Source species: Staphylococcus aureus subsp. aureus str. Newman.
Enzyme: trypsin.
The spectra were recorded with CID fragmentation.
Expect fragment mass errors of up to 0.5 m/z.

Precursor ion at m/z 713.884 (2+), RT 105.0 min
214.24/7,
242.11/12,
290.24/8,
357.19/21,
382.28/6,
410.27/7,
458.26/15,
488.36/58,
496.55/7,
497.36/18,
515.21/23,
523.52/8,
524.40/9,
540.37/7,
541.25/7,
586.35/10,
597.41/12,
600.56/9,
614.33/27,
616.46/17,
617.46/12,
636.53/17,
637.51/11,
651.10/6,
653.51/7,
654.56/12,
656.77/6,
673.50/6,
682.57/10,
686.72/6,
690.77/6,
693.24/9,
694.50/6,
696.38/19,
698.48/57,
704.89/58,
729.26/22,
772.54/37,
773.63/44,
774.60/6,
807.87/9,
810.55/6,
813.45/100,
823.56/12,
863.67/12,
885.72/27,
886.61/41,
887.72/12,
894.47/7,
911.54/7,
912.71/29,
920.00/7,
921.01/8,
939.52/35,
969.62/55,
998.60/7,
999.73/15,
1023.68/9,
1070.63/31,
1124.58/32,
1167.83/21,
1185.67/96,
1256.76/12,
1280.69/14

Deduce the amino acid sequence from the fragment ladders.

Precursor: m/z 713.884; charge: 2+; neutral mass: 1425.753 Da.

For the y series, read from the C-terminus and start from water plus a proton (19.018):
y ion 488.36: +469.34 = a gap that this step does not resolve
y ion 698.48: +210.12 = a gap that may be L/I + P (this step gives no order)
y ion 813.45: +114.97 = D
y ion 912.71: +99.26 = V
y ion 969.62: +56.91 = G
y ion 1070.63: +101.01 = T
y ion 1185.67: +115.04 = D
y ion 1256.76: +71.09 = A
Going from the last y ion to the whole peptide (MH+): 170.00 = L/I with the terminal +57.02

The b-ion series, read from the N-terminus, with a start of 1.007 (one proton):
b2 242.11: +241.10 = a gap that may be K/Q + L/I (this step gives no order)
b3 357.19: +115.08 = D
b4 458.26: +101.07 = T
b5 515.21: +56.95 = G
b6 614.33: +99.12 = V
b7 729.26: +114.93 = D
b9 939.52: +210.26 = a gap that may be L/I + P (this step gives no order)
b ion 1280.69: +341.17 = a gap that this step does not resolve
Step from the last b ion to MH+ less water: 128.06 = K/Q

Sequence with mass gaps: [Carbamidomethyl]-LADTGVD<210.26><341.17>(K/Q). Read L as L or I.

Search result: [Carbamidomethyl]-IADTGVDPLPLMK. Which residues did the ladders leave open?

Gap 210.26 -> PL (210.137)
Gap 341.17 -> PLM (341.177)
Total: 1425.754 Da calculated, 1425.753 Da from the precursor.

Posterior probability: 0.85
Peak labels: 488.36 y4, 698.48 y6, 813.45 y7, 912.71 y8, 969.62 y9, 1070.63 y10, 1185.67 y11, 1256.76 y12, 242.11 b2, 357.19 b3, 458.26 b4, 515.21 b5, 614.33 b6, 729.26 b7, 939.52 b9, 1280.69 b12, 894.47 y8-H2O, 497.36 b5-H2O, 214.24 a2, 586.35 a6, 911.54 a9, 704.89 precursor-H2O++